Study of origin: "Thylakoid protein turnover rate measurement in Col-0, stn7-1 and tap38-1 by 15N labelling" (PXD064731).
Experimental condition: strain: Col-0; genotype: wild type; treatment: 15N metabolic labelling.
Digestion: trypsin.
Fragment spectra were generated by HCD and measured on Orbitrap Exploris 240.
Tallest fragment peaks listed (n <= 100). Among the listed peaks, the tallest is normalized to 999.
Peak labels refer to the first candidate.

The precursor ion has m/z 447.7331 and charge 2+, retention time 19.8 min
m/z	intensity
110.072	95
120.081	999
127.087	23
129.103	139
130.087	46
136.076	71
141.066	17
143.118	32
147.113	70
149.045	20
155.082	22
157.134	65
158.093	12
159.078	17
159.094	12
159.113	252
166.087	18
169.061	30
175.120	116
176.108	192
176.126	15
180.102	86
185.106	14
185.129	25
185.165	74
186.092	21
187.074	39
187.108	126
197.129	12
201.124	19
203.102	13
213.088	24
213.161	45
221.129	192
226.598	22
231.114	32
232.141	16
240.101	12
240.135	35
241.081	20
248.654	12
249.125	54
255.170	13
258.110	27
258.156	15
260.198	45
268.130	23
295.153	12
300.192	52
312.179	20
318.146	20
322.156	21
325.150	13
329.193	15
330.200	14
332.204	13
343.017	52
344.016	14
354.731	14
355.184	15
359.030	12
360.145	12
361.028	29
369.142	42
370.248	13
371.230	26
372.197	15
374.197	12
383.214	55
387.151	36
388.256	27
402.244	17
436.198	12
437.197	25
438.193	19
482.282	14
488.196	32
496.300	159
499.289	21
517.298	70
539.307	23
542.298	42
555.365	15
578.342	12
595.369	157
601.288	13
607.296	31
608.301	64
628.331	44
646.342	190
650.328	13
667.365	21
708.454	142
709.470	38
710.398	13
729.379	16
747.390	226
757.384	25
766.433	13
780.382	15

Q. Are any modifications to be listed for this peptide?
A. No, none to report.

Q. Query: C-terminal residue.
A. The residue is lysine (K).

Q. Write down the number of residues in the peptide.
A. A total of 7 residues.

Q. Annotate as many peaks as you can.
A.
* 120.08 = F immonium
* 129.10 = y1-H2O
* 130.09 = y1-NH3
* 147.11 = y1
* 221.13 = a2
* 231.11 = b2-H2O
* 249.13 = b2
* 260.20 = y2
* 369.14 = int EEQ-H2O
* 370.25 = y3-H2O
* 371.23 = y3-NH3
* 374.20 = y6++
* 387.15 = int EEQ
* 388.26 = y3
* 499.29 = y4-H2O
* 517.30 = y4
* 628.33 = y5-H2O
* 646.34 = y5
* 729.38 = y6-H2O
* 747.39 = y6

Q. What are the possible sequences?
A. FTEEQLK
Confidence: 99%
Likely also present: IM(ox)PGYVQHGGIR (3+), giving y1 175.12, y4 402.24, y5 539.31, y6 667.37, y7 766.43